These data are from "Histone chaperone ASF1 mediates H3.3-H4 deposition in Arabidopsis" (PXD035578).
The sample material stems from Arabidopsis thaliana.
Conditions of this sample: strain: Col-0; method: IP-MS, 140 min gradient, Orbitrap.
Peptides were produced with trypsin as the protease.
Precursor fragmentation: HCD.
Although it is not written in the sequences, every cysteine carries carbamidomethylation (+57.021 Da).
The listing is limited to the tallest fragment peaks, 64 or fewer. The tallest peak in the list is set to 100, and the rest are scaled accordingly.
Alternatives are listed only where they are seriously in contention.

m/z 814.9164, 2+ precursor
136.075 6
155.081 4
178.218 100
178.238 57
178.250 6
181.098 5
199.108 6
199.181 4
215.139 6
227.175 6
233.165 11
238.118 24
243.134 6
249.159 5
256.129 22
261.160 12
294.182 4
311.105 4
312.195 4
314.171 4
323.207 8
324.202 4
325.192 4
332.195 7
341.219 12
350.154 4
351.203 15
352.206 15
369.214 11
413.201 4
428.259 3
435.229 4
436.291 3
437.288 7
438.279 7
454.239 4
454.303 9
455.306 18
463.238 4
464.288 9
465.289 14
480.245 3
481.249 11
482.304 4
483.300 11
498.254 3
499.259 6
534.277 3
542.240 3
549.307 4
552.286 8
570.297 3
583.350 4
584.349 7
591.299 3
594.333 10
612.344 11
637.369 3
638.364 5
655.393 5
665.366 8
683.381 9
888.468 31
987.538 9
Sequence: FLAYM(+15.99)VPSLDELSK [fairly confident]
Intensity explained: 13%
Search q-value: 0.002
Observed mass: 1627.818 Da
Order not shown by the fragments: F1-L2, Y4-M5, P7-L9, D10-K14
Peaks accounted for:
136.075 6 immonium Y
155.081 4 unknown
178.218 100 unknown
178.238 57 unknown
178.250 6 unknown
181.098 5 unknown
199.108 6 unknown
199.181 4 unknown
215.139 6 unknown
227.175 6 unknown
233.165 11 a2
238.118 24 unknown
243.134 6 unknown
249.159 5 unknown
256.129 22 unknown
261.160 12 b2
294.182 4 unknown
311.105 4 unknown
312.195 4 unknown
314.171 4 unknown
323.207 8 unknown
324.202 4 unknown
325.192 4 unknown
332.195 7 b3
341.219 12 unknown
350.154 4 unknown
351.203 15 unknown
352.206 15 unknown
369.214 11 unknown
413.201 4 unknown
428.259 3 unknown
435.229 4 unknown
436.291 3 unknown
437.288 7 unknown
438.279 7 unknown
454.239 4 unknown
454.303 9 unknown
455.306 18 unknown
463.238 4 unknown
464.288 9 unknown
465.289 14 unknown
480.245 3 unknown
481.249 11 unknown
482.304 4 unknown
483.300 11 unknown
498.254 3 unknown
499.259 6 unknown
534.277 3 unknown
542.240 3 unknown
549.307 4 unknown
552.286 8 unknown
570.297 3 unknown
583.350 4 unknown
584.349 7 unknown
591.299 3 y5
594.333 10 unknown
612.344 11 unknown
637.369 3 unknown
638.364 5 unknown
655.393 5 unknown
665.366 8 unknown
683.381 9 unknown
888.468 31 y8
987.538 9 y9